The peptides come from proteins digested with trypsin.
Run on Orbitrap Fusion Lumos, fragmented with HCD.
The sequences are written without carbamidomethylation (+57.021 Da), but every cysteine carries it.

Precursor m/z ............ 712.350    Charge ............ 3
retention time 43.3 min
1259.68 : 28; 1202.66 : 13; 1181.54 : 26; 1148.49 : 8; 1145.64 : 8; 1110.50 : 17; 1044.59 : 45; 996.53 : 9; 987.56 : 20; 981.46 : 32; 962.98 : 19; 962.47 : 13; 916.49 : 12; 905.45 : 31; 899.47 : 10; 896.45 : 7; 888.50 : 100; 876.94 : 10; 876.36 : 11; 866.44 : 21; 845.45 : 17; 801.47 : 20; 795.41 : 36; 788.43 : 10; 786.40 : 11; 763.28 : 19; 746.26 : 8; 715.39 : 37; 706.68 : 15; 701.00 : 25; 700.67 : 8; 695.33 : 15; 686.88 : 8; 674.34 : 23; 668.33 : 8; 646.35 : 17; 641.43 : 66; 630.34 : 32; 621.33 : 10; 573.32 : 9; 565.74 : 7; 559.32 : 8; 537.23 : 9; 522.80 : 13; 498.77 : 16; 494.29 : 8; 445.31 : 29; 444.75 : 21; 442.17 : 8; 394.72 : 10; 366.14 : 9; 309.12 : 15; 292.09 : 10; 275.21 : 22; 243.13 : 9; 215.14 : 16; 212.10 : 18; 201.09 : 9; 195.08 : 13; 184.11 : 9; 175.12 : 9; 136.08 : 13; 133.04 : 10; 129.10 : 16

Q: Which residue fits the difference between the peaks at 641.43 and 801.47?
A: Gap of 160.04 observed, consistent with residue mass 160.03 for cysteine (C) with carbamidomethylation.

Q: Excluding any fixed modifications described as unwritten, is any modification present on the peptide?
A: No modifications to list.

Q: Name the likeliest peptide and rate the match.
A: {"NPNGYCGLGGTGVSCPVGIKK": "confident, 99%"}

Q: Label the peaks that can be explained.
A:
y1-H2O+: 129.10
imm. C(cam): 133.04
imm. Y: 136.08
a2+: 184.11
b2-NH3+: 195.08
b2+: 212.10
y2+: 275.21
b3-NH3+: 309.12
b4-NH3+: 366.14
y8++: 444.75
y4+: 445.31
y9++: 494.29
y10++: 522.80
y11++: 573.32
y13-H2O++: 621.33
y13++: 630.34
y6+: 641.43
y20+++: 674.34
y14++: 686.88
precursor-NH3+++: 706.68
y15++: 715.39
b7-NH3+: 746.26
b7+: 763.28
y16-H2O++: 786.40
y16++: 795.41
y7+: 801.47
b8+: 876.36
y17++: 876.94
y8+: 888.50
y18-H2O++: 896.45
y18++: 905.45
y19++: 962.47
y19++ isotope: 962.98
y9+: 987.56
y10+: 1044.59
y11+: 1145.64
y12+: 1202.66
y13+: 1259.68